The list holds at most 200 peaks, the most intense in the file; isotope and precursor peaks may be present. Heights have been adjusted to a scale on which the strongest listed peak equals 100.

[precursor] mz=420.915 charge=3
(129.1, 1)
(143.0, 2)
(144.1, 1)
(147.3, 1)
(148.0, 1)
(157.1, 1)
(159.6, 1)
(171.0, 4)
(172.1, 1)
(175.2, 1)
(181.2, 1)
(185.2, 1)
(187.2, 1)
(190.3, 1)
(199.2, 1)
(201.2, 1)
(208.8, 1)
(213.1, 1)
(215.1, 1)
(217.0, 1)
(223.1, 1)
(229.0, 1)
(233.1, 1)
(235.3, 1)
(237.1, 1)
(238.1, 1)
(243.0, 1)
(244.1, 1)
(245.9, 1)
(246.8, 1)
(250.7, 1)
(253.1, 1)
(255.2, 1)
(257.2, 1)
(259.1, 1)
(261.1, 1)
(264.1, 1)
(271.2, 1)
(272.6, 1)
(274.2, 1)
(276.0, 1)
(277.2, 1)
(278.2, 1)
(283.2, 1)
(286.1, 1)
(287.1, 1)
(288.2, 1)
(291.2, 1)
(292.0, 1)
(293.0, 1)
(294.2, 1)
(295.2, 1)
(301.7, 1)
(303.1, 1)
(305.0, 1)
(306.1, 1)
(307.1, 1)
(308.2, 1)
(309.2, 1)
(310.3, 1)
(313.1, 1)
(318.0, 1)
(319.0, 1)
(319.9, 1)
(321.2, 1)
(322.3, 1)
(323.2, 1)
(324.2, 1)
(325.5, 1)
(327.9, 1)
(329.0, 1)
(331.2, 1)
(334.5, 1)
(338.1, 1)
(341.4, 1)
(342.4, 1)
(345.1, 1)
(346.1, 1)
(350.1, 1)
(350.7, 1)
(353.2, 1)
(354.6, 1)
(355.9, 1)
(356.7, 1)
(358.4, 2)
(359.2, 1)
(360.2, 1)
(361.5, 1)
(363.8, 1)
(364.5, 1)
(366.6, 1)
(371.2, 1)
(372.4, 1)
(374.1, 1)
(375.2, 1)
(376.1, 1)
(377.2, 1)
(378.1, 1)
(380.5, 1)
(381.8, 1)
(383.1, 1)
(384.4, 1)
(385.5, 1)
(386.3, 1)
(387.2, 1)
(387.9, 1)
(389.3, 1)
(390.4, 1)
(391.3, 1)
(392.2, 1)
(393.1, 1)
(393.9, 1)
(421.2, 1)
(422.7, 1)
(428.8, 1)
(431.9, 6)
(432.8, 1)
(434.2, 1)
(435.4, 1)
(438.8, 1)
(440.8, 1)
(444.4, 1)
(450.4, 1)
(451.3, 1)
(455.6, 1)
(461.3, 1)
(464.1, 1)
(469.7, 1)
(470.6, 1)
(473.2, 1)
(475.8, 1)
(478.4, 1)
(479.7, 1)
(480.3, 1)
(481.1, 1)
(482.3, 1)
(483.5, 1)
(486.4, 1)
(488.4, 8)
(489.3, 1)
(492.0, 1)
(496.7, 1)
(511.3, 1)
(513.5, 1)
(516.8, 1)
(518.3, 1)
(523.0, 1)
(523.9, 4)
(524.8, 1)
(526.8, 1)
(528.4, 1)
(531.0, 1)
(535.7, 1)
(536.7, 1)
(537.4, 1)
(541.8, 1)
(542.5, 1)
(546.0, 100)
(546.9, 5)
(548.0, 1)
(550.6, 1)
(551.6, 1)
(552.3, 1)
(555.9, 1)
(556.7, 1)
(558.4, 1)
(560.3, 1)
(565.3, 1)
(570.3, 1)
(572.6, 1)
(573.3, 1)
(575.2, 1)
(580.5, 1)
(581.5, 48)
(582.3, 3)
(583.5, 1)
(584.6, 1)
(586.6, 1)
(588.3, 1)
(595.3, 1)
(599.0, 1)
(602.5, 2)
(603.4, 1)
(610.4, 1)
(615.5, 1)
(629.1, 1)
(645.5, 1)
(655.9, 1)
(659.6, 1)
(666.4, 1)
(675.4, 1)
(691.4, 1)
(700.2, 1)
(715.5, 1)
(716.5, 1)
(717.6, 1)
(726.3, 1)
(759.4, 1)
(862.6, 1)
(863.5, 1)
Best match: VADLFIGELKR, 99%
PTMs: none | Calculated monoisotopic mass: 1259.7238 Da | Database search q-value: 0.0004 | Protein match: Acyl carrier protein phosphodiesterase (acpD, Q600K2) | Protein's organism: Mesomycoplasma hyopneumoniae | Measured neutral mass: 1259.723 Da | Stretches of unproven order: F5-R11
Fragment matches: a2 143.0 | b2 171.0 | y7++ 431.9 | y8++ 488.4 | y9++ 546.0 | y10++ 581.5

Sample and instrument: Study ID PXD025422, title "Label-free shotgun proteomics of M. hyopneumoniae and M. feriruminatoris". The study covers Mesomycoplasma hyopneumoniae 232 and Mycoplasma feriruminatoris. Sample details: strain: 232; material: cells; medium: Hayflick medium without glucose with 0.5% sodium pyruvate; time: 48 h growth. Proteolysis: trypsin. Spectra from LTQ Orbitrap Velos, fragmentation method CID. MS2 resolution: low (0.5 m/z tolerance).